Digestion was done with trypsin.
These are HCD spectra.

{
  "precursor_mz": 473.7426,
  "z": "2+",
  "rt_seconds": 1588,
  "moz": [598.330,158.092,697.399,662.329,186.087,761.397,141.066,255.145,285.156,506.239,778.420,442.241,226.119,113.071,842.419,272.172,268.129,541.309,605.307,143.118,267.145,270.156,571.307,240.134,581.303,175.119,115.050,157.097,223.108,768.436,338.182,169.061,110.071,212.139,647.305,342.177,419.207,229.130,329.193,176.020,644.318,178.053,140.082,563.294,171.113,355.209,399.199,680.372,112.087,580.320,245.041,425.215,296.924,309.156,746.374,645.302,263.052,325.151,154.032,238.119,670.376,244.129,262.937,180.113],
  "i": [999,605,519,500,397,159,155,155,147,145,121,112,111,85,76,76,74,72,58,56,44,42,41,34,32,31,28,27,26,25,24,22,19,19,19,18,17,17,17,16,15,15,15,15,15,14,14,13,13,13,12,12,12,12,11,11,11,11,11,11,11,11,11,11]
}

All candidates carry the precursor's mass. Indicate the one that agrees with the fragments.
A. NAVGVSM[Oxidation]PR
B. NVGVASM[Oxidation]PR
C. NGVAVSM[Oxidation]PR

A: NAVGVSM[Oxidation]PR. Matched b and y ion counts: 10 for A, 4 for B and 6 for C.

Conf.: firm
Peak labels: 598.330 y6-CH4SO; 158.092 a2; 697.399 y7-CH4SO; 662.329 y6; 186.087 b2; 761.397 y7; 255.145 y2-NH3; 285.156 b3; 506.239 y4; 442.241 y4-CH4SO; 226.119 GVS-H2O internal; 272.172 y2; 268.129 b3-NH3; 541.309 y5-CH4SO; 605.307 y5; 143.118 AV-CO internal; 267.145 b3-H2O; 175.119 y1; 157.097 VG internal; 768.436 y8-CH4SO; 169.061 b2-NH3; 342.177 b4; 419.207 y3; 644.318 y6-H2O; 171.113 AV internal; 355.209 y3-CH4SO; 112.087 Imm-R-NH3; 645.302 y6-NH3; 325.151 b4-NH3; 244.129 GVS internal